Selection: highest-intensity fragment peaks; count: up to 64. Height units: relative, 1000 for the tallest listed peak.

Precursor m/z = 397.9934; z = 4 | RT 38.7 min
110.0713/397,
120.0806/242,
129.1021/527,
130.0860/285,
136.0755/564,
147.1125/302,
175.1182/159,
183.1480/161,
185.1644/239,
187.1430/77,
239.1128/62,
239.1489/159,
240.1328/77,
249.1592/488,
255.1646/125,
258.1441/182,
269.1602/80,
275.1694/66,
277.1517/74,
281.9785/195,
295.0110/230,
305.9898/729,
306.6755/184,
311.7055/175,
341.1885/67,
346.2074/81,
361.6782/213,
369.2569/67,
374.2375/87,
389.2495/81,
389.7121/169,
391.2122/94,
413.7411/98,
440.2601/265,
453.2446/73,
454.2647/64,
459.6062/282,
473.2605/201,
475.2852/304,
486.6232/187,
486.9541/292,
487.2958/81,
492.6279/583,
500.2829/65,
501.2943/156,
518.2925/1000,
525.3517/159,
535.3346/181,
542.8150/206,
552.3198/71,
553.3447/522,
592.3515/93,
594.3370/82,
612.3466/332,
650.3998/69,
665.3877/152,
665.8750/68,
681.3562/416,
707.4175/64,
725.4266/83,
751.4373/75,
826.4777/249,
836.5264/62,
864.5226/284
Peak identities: 492.6279 y13+++ | 129.1021 y1-H2O | 553.3447 b5 | 110.0713 immonium H | 612.3466 y5 | 475.2852 y4 | 147.1125 y1 | 130.0860 y1-NH3 | 864.5226 b8 | 459.6062 y12+++ | 440.2601 internal-VRPS | 826.4777 y7 | 185.1644 a2 | 306.6755 y5++ | 258.1441 y2-NH3 | 535.3346 b5-H2O | 525.3517 a5 | 413.7411 y7++ | 374.2375 y3 | 725.4266 y6 | 594.3370 y5-H2O | 346.2074 y9+++ | 453.2446 internal-TLHT | 650.3998 b6 | 369.2569 b3 | 275.1694 y2 | 707.4175 y6-H2O | 836.5264 a8
Proposed peptide: LVRPSPLTLHTVQK (0.99)
Elemental formula: C72H125N21O19 | Mass error: -1.0 ppm | Explained intensity: 45% | Protein match: Tripeptidyl-peptidase 1 (TPP1, O14773)

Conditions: Source species: Homo sapiens. Precursors were fragmented using HCD.